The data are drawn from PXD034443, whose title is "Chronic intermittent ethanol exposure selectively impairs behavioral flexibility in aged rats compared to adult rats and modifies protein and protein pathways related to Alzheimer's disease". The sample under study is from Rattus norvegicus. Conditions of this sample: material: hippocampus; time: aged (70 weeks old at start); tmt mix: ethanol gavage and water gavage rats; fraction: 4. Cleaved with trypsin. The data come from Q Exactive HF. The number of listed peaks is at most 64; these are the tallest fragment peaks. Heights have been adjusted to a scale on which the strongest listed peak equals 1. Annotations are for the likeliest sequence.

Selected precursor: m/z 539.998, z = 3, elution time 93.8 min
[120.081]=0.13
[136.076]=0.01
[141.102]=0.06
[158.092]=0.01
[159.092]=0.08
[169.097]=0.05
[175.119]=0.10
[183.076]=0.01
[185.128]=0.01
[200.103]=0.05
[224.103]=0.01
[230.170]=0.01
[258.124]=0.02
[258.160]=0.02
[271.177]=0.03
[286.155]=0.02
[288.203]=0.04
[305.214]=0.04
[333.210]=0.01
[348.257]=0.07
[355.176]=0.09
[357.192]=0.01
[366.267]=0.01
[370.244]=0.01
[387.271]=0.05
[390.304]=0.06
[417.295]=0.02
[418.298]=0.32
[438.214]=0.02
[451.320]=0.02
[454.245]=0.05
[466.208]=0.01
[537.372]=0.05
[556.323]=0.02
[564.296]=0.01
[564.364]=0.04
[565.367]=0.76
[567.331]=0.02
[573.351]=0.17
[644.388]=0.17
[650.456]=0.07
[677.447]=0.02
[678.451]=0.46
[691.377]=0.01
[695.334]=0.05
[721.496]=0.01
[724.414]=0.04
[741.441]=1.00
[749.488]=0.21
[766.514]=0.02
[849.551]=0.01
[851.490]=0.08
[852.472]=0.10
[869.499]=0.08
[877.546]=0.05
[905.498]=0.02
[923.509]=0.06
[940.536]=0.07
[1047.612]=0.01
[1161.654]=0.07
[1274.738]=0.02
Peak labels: y1 +R at 175.119; y2 +L at 288.203; y3 +V at 387.271; y4 +W at 573.351; y5 +A at 644.388; y6 +P at 741.441; y7 +Q at 869.499; y8 +A at 940.536; b1 +[TMTpro]-I at 418.298; b2 +F at 565.367; b3 +I at 678.451; b4 +A at 749.488; b5 +Q at 877.546; y1-NH3 at 158.092; y2-NH3 at 271.177; y3-NH3 at 370.244; y4-NH3 at 556.323; y6-NH3 at 724.414; y7-NH3 at 852.472; y8-NH3 at 923.509; a1 at 390.304; a2 at 537.372; a3 at 650.456; a4 at 721.496; a5 at 849.551; int(PA-CO) at 141.102; int(PA) at 169.097; int(IA) at 185.128; int(AQ) at 200.103; int(AW) at 258.124; int(WV-CO) at 258.160; int(WV) at 286.155; int(PAW) at 355.176; int(AWV) at 357.192; int(PAWV) at 454.245; int(PAWVL) at 567.331; F immonium at 120.081; W immonium at 159.092; intact tag at 305.214
Candidates:
  [TMTpro]-IFIAQPAWVLR [confident]
Theoretical neutral mass: 1616.9727 Da; Protein's organism: Rattus norvegicus; Measured neutral mass: 1616.972 Da